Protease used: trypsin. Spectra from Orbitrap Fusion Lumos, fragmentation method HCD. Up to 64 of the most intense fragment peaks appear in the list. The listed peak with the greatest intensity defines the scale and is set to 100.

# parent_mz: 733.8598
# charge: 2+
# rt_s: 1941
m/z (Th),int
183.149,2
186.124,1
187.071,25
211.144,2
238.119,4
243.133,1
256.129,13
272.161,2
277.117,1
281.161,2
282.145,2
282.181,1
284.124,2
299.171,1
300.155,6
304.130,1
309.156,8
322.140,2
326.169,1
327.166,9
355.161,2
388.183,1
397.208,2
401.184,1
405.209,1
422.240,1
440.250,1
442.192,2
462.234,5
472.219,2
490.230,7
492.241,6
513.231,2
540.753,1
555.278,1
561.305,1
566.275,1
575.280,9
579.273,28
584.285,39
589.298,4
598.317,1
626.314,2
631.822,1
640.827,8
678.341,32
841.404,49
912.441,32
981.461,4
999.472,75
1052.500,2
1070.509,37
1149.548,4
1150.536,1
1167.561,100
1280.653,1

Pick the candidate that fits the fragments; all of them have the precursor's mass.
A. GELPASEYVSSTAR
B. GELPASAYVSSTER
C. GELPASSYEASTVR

Answer B: GELPASAYVSSTER. The counts of b and y ions that match are 11 for A, 17 for B and 11 for C.

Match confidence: 99%
Annotation: y11 = 1167.561; y9 = 999.472; y7 = 841.404; y11^2 = 584.285; y10 = 1070.509; y6 = 678.341; y8 = 912.441; y5 = 579.273; b2 = 187.071; int. PAS = 256.129; y11-H2O^2 = 575.280; int. PASA = 327.166; y12^2 = 640.827; int. PASAY = 490.230; y4 = 492.241; b3 = 300.155; int. PAS-H2O = 238.119; y11-H2O = 1149.548; int. PASAYV = 589.298; y9-H2O = 981.461; y10-H2O = 1052.500; b3-H2O = 282.145; int. LP-CO = 183.149; a3 = 272.161; b7 = 626.314; int. LP = 211.144; b4 = 397.208; int. SAY = 322.140; y3 = 405.209; y12-H2O^2 = 631.822; y11-NH3 = 1150.536; a7 = 598.317; int. LPA = 282.181; y12 = 1280.653; int. EL = 243.133; y3-NH3 = 388.183; b6 = 555.278; int. SAY-H2O = 304.130